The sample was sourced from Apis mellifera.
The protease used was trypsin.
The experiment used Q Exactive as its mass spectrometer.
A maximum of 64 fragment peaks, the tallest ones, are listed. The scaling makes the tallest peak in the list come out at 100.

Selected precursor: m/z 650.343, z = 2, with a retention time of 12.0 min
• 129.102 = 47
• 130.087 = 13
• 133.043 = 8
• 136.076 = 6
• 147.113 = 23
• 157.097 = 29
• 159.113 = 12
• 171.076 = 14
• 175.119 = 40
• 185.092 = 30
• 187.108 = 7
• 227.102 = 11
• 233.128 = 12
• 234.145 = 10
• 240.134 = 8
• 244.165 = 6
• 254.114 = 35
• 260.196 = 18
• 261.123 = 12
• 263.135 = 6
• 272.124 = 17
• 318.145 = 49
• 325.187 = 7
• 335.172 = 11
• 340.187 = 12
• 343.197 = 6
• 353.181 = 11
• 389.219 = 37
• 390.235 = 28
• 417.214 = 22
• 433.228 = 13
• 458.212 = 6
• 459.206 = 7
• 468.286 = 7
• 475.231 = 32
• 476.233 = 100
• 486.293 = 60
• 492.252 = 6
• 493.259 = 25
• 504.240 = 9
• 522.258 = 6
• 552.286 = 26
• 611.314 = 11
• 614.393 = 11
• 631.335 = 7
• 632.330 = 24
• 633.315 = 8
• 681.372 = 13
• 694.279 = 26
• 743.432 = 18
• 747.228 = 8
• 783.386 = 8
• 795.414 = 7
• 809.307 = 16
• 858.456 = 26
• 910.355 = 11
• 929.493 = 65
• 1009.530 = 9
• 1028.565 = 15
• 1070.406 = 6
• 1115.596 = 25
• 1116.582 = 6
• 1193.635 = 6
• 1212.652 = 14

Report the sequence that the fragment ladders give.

For the precursor at m/z 650.343 in charge state 2+, the neutral mass is 1298.671 Da.

y ladder, starting at 19.018 for water plus a proton, read from the C-terminus:
y1 147.113: +128.095 = K
y2 260.196: +113.083 = L/I
y4 486.293: +226.097 = a gap consistent with E + P
y5 614.393: +128.100 = K
y6 743.432: +129.039 = E
y7 858.456: +115.024 = D
y8 929.493: +71.037 = A
y9 1028.565: +99.072 = V
y10 1115.596: +87.031 = S
y11 1212.652: +97.056 = P
Delta mass, final y ion to intact peptide (MH+): 87.03 = S

Take a proton (1.007) as the start and read the b series from the N-terminus:
b2 185.092: +184.085 = a gap consistent with P + S
b3 272.124: +87.032 = S

So far the sequence reads SPSVADEK(226.097 Da)LK, with masses in place of the unread parts. Leu and Ile weigh the same, so both are written L.

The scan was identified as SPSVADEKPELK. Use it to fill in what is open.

Gap 226.097 -> PE (226.095)
Peptide mass: 1298.672 Da (calculated).

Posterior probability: 99%
Peak identities:
mz,ion
129.102,y1-H2O+
130.087,y1-NH3+
147.113,y1+
157.097,a2+
185.092,b2+
254.114,b3-H2O+
260.196,y2+
272.124,b3+
340.187,internal PEL
353.181,b4-H2O+
468.286,y4-H2O+
486.293,y4+
614.393,y5+
743.432,y6+
858.456,y7+
929.493,y8+
1028.565,y9+
1115.596,y10+
1212.652,y11+